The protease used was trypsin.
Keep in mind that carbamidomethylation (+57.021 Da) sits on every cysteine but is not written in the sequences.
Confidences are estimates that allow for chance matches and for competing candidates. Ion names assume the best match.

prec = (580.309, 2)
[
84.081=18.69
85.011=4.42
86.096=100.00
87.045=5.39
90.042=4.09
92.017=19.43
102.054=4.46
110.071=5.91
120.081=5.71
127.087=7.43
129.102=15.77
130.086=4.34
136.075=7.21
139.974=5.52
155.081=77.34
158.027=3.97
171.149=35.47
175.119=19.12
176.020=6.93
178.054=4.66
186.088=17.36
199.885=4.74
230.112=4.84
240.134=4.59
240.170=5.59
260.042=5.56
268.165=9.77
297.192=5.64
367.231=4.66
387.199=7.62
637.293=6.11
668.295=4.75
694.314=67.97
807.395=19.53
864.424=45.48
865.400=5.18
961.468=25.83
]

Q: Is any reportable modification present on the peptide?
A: No, none to report.

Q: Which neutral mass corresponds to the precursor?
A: It is 1158.603 Da, since (m/z − 1.00728) × 2 gives that value.

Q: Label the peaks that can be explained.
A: 86.10 -> L/I immonium, 127.09 -> int PG-CO, 136.08 -> Y immonium, 155.08 -> int PG, 171.15 -> a2, 175.12 -> y1, 268.17 -> int PGI, 367.23 -> int VPGI, 387.20 -> y3, 637.29 -> y5, 694.31 -> y6, 807.40 -> y7, 864.42 -> y8, 961.47 -> y9

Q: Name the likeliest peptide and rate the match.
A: VVPGIGYSPDR (99%)

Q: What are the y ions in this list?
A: y1, y3, y5, y6, y7, y8 and y9.

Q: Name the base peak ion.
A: The annotation at m/z 86.096 is L/I immonium, which stands for the immonium ion of leucine or isoleucine.